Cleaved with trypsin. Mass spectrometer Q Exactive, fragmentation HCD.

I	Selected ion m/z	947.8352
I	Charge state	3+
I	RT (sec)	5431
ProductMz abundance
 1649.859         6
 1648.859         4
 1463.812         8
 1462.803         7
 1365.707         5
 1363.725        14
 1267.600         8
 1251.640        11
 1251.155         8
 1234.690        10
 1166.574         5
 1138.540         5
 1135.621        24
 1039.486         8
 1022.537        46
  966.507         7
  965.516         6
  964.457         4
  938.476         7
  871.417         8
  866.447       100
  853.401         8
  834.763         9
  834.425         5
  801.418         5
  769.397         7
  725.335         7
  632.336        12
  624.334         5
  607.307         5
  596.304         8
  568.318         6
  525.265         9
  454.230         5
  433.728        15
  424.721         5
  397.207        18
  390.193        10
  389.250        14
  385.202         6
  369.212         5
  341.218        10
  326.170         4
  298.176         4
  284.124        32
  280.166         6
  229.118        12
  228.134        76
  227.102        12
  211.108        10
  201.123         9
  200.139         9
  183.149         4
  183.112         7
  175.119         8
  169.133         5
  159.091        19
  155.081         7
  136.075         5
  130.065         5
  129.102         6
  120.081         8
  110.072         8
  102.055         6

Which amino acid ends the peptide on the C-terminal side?
Arginine (R).

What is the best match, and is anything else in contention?
INLPGELGAAEGAWVEVIGVPHGADTLR
Reliability: 0.99

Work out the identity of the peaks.
E immonium 102.055, H immonium 110.072, int. PG 155.081, W immonium 159.091, y1 175.119, a2 200.139, int. VE-CO 201.123, b2-NH3 211.108, b2 228.134, int. VE 229.118, int. PGE 284.124, b3 341.218, y7++ 385.202, y3 389.250, int. LPGE 397.207, y8-H2O++ 424.721, y8++ 433.728, int. PGELG 454.230, int. PGELGA 525.265, y11++ 568.318, b6-NH3 607.307, b6 624.334, y6 632.336, y7 769.397, y25+++ 834.425, y25+++ isotope 834.763, y8 866.447, y9 965.516, y10 1022.537, y11 1135.621, y12 1234.690, y13 1363.725, y14 1462.803, y14 isotope 1463.812